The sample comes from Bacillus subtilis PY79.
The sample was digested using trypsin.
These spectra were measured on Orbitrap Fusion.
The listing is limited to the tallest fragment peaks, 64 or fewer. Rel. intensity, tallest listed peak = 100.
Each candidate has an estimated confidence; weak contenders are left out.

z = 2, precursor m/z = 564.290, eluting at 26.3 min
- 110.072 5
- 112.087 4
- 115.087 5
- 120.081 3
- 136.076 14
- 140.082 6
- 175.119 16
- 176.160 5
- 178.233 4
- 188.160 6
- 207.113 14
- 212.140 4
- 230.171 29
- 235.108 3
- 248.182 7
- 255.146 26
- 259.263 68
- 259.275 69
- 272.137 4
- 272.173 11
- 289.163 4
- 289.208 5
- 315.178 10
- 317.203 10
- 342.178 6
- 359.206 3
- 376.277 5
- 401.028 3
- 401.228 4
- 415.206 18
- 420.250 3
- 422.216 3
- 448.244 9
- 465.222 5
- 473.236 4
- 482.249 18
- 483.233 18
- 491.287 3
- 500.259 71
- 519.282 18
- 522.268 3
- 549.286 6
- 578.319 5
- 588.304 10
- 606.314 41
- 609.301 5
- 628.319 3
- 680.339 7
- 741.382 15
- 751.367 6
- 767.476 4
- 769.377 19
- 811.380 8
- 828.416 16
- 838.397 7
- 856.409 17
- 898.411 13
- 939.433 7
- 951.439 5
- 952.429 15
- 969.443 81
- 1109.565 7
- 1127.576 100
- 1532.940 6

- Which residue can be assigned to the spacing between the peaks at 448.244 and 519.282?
  The residue matching the gap of 71.038 is alanine (A), residue mass 71.037.

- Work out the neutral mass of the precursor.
  By the relation M = (m/z − 1.00728) × 2, M is 1126.565 Da.

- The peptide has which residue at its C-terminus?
  Residue: arginine (R).

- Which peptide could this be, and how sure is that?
    [TMT6plex]-SMASYSPR - 99%

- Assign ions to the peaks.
  1127.576 precursor, 606.314 b(4), 230.171 intact tag, 255.146 y(2)-NH3, 769.377 b(5), 519.282 b(3), 856.409 b(6), 828.416 a(6), 175.119 y(1), 741.382 a(5), 136.076 immonium Y, 272.173 y(2), 317.203 b(1), 588.304 b(4)-H2O, 448.244 b(2), 811.380 y(7), 838.397 b(6)-H2O, 680.339 y(6), 342.178 y(3)-NH3, 751.367 b(5)-H2O, 578.319 a(4), 289.208 a(1), 609.301 y(5), 112.087 immonium R-NH3, 491.287 a(3), 522.268 y(4), 359.206 y(3), 420.250 a(2)

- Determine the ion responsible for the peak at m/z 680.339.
  At m/z 680.339 the ion is y(6), which denotes the last 6 residues (ASYSPR), charge 1+.

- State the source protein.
  Spore coat protein GerQ (gerQ, P39620), residues 174 to 181.